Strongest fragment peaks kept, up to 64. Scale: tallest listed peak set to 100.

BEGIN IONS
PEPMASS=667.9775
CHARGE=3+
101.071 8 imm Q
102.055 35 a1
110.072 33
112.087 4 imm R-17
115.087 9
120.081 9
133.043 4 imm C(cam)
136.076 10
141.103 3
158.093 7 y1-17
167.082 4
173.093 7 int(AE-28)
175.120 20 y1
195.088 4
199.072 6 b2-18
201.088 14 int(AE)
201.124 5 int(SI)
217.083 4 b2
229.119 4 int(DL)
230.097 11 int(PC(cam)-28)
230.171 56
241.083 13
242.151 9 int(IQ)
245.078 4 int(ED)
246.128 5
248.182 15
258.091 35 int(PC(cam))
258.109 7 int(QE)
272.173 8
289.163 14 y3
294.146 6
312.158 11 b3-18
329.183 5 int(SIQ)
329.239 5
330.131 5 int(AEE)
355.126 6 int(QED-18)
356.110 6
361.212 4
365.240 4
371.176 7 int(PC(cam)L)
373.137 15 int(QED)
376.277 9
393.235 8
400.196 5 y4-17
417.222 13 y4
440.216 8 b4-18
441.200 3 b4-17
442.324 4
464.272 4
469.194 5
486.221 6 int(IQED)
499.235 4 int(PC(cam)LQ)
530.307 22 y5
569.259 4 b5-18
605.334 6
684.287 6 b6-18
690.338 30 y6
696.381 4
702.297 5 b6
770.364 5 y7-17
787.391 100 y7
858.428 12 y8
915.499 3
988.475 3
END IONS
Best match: ESIQEDLAEEAPC(cam)LQGGR
Assignment confidence: 99%
Elemental formula: C81H132N24O33S; Calculated monoisotopic mass: 2000.9109 Da; Precursor mass error: -0.1 ppm; Matched intensity: 66%; Protein match: Phosphatidylinositol 3,4,5-trisphosphate 5-phosphatase 2 (INPPL1, O15357); Position in protein: 1175-1192; Residues the ladder does not order: E1-S2, I3-D6, L7-E10

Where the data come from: The origin of the sample is Homo sapiens. Conditions of this sample: strain: iPSC line with NKX2-1 GFP and SFTPC tdTomato reporters; material: iPSC-derived alveolar epithelial type 2 cells; genotype: doxycycline-inducible KRAS G12D in AAVS1; extract: whole proteome; tmt mix: doxycycline vs vehicle. Digestion: trypsin. Acquired on Q Exactive HF-X. Fragment m/z values are singly charged equivalents where a charge could be assigned, and as recorded otherwise.